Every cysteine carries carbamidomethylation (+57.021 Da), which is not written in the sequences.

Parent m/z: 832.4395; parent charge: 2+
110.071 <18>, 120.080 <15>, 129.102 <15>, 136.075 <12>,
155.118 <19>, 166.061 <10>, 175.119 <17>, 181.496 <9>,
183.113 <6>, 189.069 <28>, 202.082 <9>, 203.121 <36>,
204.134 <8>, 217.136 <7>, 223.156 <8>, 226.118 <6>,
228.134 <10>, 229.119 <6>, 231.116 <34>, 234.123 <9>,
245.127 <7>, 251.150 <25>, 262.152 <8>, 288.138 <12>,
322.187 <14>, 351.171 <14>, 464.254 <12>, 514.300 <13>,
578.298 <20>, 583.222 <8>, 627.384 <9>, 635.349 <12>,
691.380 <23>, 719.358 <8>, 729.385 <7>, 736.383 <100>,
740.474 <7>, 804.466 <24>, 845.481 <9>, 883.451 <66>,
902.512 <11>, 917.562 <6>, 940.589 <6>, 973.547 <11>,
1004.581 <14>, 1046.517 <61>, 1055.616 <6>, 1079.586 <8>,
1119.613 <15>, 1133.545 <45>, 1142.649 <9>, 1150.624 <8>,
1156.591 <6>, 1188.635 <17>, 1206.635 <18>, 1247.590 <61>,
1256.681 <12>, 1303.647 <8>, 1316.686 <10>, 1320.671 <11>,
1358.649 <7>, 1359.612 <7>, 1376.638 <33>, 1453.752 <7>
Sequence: VMLNSDSLLLNLM(ox)GK
Est. probability: 99%
PTMs: oxidation on M13
Molecular formula: C71H126N18O23S2
Theoretical neutral mass: 1662.8685 Da
Mass error: -2.4 ppm
Explained intensity: 30%
Cleavages seen: 11 of 14
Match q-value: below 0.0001
Neutral mass: 1662.864 Da
Residues whose order the peaks leave open: V1-M2, S7-L8, G14-K15
Peak annotations: y1-H2O at 129.102 | a2 at 203.121 | y2 at 204.134 | b2 at 231.116 | y3 at 351.171 | y4 at 464.254 | y5-CH4SO at 514.300 | y5 at 578.298 | y6-CH4SO at 627.384 | y6 at 691.380 | y7 at 804.466 | y9-CH4SO at 940.589 | y9 at 1004.581 | y10-CH4SO at 1055.616 | y10 at 1119.613 | y11-CH4SO at 1142.649 | y11-H2O at 1188.635 | y11 at 1206.635 | y12-CH4SO at 1256.681 | y12-NH3 at 1303.647 | y12 at 1320.671
Probably co-isolated: MGVENSYFPMFVSR, charge 2, m/z 832.38; its peaks: y1 at 175.119 | b2 at 189.069 | y2 at 262.152 | b3 at 288.138 | y6 at 736.383 | y7 at 883.451 | y8 at 1046.517 | y9 at 1133.545 | y10 at 1247.590 | y11 at 1376.638

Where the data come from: Source species: Toxoplasma gondii ME49. Sample conditions: strain: ME49; extract: in-gel tryptic digest. Protein cleavage by trypsin. MS/MS acquired on Orbitrap Eclipse.